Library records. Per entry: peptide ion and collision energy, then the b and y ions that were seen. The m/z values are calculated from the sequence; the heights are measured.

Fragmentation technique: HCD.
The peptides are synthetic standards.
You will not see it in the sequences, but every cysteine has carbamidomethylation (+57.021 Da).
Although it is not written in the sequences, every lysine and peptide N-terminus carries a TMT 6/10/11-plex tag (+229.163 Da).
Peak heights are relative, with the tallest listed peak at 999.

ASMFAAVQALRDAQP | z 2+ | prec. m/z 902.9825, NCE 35
116.0706	70	y1
301.2073	480	b1
388.2393	390	b2
519.2798	390	b3
586.2944	60	y5
666.3483	300	b4
688.3895	190	b11++
699.3784	50	y6
737.3854	450	b5
745.9030	599	b12++
770.4155	130	y7
781.4216	260	b13++
808.4225	619	b6
845.4508	999	b14++
898.4741	140	y8
907.4909	360	b7
997.5425	130	y9
1035.5494	190	b8
1068.5796	190	y10
1106.5865	110	b9
1139.6167	270	y11
1219.6707	70	b10
1286.6852	260	y12
1417.7256	120	y13
1504.7577	270	y14

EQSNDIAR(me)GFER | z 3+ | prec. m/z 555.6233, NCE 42
175.1190	869	y1
226.1186	40	y3++
304.1616	60	y2
339.6877	20	y5++
359.2128	320	b1
375.2063	50	y6++
431.7483	999	y7++
451.2299	70	y3
487.2714	330	b2
489.2618	30	y8++
508.2514	599	y4
574.3034	190	b3
579.3093	30	b8++
589.7993	50	y10++
607.8200	30	b9++
653.8286	130	y11++
681.3542	40	b10++
688.3463	170	b4
745.8755	150	b11++
803.3733	829	b5
862.4894	20	y7
916.4573	60	b6
987.4944	50	b7

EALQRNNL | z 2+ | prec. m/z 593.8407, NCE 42
132.1019	30	y1
246.1448	40	y2
359.2128	500	b1
414.2505	310	b5++
430.2499	799	b2
471.2719	160	b6++
516.2889	90	y4
528.2934	160	b7++
543.3340	999	b3
644.3475	110	y5
671.3926	460	b4
757.4315	100	y6
827.4937	20	b5
828.4686	350	y7

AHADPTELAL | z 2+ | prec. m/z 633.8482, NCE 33
132.1019	20	y1
203.1390	50	y2
316.2231	10	y3
361.1952	50	b5++
411.7190	150	b6++
438.2662	30	b2
476.2403	999	b7++
509.3033	40	b3
532.7823	240	b8++
568.3009	40	b9++
624.3303	260	b4
822.4307	10	b6
951.4733	60	b7
1064.5574	10	b8

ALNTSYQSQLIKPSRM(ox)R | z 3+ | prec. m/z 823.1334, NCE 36
175.1190	999	y1
301.2073	999	b1
414.2914	538	b2
528.3343	384	b3
629.3820	307	b4
662.3403	230	y5
716.4140	999	b5
879.4774	461	b6
903.5299	768	b12++
970.5329	77	y14++
995.5723	538	b14++
1007.5359	384	b7
1027.5543	154	y15++
1073.6229	230	b15++
1084.0964	154	y16++
1147.1406	307	b16++
1222.6266	307	b9
1335.7106	230	b10
1448.7947	154	b11

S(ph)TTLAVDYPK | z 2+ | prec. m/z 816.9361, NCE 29
376.2757	300	y1
397.1686	200	b1
473.3285	929	y2
498.2162	20	b2
636.3918	999	y3
712.3480	50	b4
751.4188	260	y4
783.3851	130	b5
850.4872	170	y5
882.4535	90	b6
921.5243	180	y6
997.4805	210	b7
1034.6084	70	y7
1135.6560	40	y8
1160.5438	60	b8
1236.7037	60	y9

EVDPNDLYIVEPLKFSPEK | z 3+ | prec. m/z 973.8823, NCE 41
359.2128	340	b1
376.2757	260	y1
458.2812	230	b2
573.3082	999	b3
597.3683	50	y6++
602.3711	290	y3
653.9104	20	y7++
670.3609	30	b4
689.4031	170	y4
702.4368	150	y8++
766.9581	30	y9++
816.4922	30	y10++
836.4716	130	y5
873.0343	20	y11++
899.4308	529	b6
954.5660	20	y12++
1012.5148	200	b7
1175.5781	140	b8
1193.7294	40	y6
1288.6622	50	b9
1306.8135	20	y7
1387.7307	20	b10
1403.8662	80	y8
1516.7733	20	b11
1532.9088	20	y9
1631.9773	10	y10

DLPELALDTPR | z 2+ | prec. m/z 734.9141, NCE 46
175.1190	310	y1
272.1717	210	y2
345.1971	999	b1
373.2194	270	y3
458.2812	260	b2
488.2463	20	y4
555.3340	40	b3
601.3304	10	y5
672.3675	20	y6
684.3766	310	b4
785.4516	40	y7
797.4606	100	b5
868.4977	50	b6
914.4942	10	y8
1011.5469	30	y9
1096.6088	10	b8
1124.6310	30	y10

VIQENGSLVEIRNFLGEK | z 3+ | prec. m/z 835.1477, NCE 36
253.1628	40	y2++
329.2386	999	b1
376.2757	509	y1
442.3227	450	b2
505.3183	80	y2
546.8218	50	y7++
562.3398	430	y3
570.3813	250	b3
603.3638	899	y8++
667.8851	50	y9++
675.4238	200	y4
699.4238	180	b4
717.4193	40	y10++
773.9614	50	y11++
784.4539	80	b12++
813.4668	100	b5
817.4774	40	y12++
822.4922	120	y5
841.4753	40	b13++
845.9881	80	y13++
870.4882	40	b6
903.0096	170	y14++
915.0096	40	b14++
936.5352	130	y6
957.5203	130	b7
967.5309	140	y15++
971.5516	30	b15++
1000.0623	20	b16++
1031.5602	170	y16++
1064.5836	70	b17++
1070.6044	110	b8
1088.1022	330	y17++
1092.6364	20	y7
1169.6727	70	b9
1205.7203	20	y8
1298.7153	100	b10
1334.7629	20	y9

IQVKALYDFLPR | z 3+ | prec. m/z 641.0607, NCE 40
175.1190	190	y1
272.1717	240	y2
343.2543	210	b1
385.2558	40	y3
464.3232	170	b4++
471.3128	210	b2
499.8418	220	b5++
532.3242	769	y4
556.3838	180	b6++
570.3813	100	b3
637.9155	70	b7++
647.3511	60	y5
676.4004	60	y9++
695.4290	999	b8++
725.9346	50	y10++
768.9631	150	b9++
789.9639	120	y11++
810.4145	90	y6
825.5052	40	b10++
874.0316	40	b11++
923.4985	70	y7
927.6392	10	b4
994.5356	110	y8
1351.7936	30	y9
1389.8506	10	b8
1450.8619	10	y10
1536.9191	20	b9